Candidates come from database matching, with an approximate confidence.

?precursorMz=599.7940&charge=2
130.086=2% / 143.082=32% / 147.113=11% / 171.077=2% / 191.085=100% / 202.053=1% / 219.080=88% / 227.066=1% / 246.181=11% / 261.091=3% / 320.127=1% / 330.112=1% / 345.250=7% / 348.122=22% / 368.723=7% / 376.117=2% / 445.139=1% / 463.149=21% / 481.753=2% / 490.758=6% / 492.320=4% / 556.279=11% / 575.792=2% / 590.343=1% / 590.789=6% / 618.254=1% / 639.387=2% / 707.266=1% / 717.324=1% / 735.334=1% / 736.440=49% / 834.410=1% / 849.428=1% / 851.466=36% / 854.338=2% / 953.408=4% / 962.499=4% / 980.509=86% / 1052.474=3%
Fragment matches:
130.086 → y1-17
147.113 → y1
191.085 → a2
219.080 → b2
246.181 → y2
261.091 → internal ME
320.127 → a3
330.112 → b3-18
345.250 → y3
348.122 → b3
368.723 → y6^2+
376.117 → internal MED
445.139 → b4-18
463.149 → b4
481.753 → y8-18^2+
490.758 → y8^2+
492.320 → y4
556.279 → y9^2+
590.789 → prec-18^2+
639.387 → y5
707.266 → b6
736.440 → y6
851.466 → y7
854.338 → b7
953.408 → b8
962.499 → y8-18
980.509 → y8
1052.474 → b9
ID: SMEDPFFVVK - very high, 99%
Formula: C56H83N11O16S | Calculated monoisotopic mass: 1197.5740 Da | Order not shown by the fragments: none

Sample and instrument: Conditions of this sample: run type: standard. The fragments were produced by HCD. Material: synthetic peptides.